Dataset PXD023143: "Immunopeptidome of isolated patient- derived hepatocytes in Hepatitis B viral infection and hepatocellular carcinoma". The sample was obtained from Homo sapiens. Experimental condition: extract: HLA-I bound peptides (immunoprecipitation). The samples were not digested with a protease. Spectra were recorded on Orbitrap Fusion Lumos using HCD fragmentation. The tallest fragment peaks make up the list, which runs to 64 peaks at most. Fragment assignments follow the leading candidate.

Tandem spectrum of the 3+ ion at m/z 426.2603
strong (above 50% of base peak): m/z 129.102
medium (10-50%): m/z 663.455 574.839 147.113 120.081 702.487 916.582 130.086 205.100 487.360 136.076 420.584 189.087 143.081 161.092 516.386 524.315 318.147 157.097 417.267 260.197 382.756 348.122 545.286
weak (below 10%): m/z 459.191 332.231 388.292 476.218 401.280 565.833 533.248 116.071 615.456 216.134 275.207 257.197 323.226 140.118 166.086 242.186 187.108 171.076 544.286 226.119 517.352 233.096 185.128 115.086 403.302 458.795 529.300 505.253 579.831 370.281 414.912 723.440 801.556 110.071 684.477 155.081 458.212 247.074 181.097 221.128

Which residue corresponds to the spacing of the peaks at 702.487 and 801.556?
Gap of 99.069 observed, consistent with residue mass 99.068 for valine (V).

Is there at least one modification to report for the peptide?
None to report.

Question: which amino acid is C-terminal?
That is lysine (K).

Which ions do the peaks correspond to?
129.102 y1-H2O, 574.839 y10²⁺, 147.113 y1, 702.487 y6, 916.582 y8, 130.086 y1-NH3, 487.360 y4, 420.584 prec-NH3³⁺, 524.315 y9²⁺, 260.197 y2, 348.122 TMD internal, 459.191 b4-NH3, 388.292 y3, 476.218 b4, 401.280 y7²⁺, 565.833 b10²⁺, 615.456 y5, 242.186 y2-H2O, 458.795 y8²⁺, 370.281 y3-H2O, 801.556 y7, 684.477 y6-H2O, 181.097 b3²⁺

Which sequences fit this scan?
KTMDVSKVKLK (prob. 99%)